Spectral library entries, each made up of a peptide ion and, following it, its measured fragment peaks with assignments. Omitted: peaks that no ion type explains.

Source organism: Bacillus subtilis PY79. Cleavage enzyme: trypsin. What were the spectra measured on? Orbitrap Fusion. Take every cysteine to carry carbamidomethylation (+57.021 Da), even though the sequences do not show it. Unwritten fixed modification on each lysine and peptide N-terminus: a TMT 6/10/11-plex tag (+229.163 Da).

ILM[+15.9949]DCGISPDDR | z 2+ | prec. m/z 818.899
158.092	8	y1-17
175.119	56	y1
230.170	100	cleaved tag
273.120	6	y2-17
290.146	76	y2
315.259	50	a1
343.255	47	b1
428.344	10	a2
456.339	25	b2
485.199	13	y4-17
502.226	13	y4
539.376	6	b3-64
589.257	6	y5
654.403	26	b4-64
759.363	8	y7
786.900	43	p-64(2+)
814.436	5	b5-64
871.455	30	b6-64
919.395	47	y8
984.538	12	b7-64
1034.420	11	y9
1071.574	6	b8-64
1117.458	16	y10-64
1230.543	21	y11-64
1283.654	9	b10-64
Conf.: very strong

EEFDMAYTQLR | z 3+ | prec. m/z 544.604
104.053	7	imm M
120.081	17	imm F
136.076	65	imm Y
175.119	16	y1
230.171	49	cleaved tag
271.177	6	y2-17
288.204	6	y2
359.214	11	b1
416.263	8	y3
488.258	19	b2
517.315	18	y4
607.333	5	a3
635.327	11	b3
680.376	35	y5
750.355	100	b4
751.416	14	y6
881.397	18	b5
952.433	7	b6
Conf.: very strong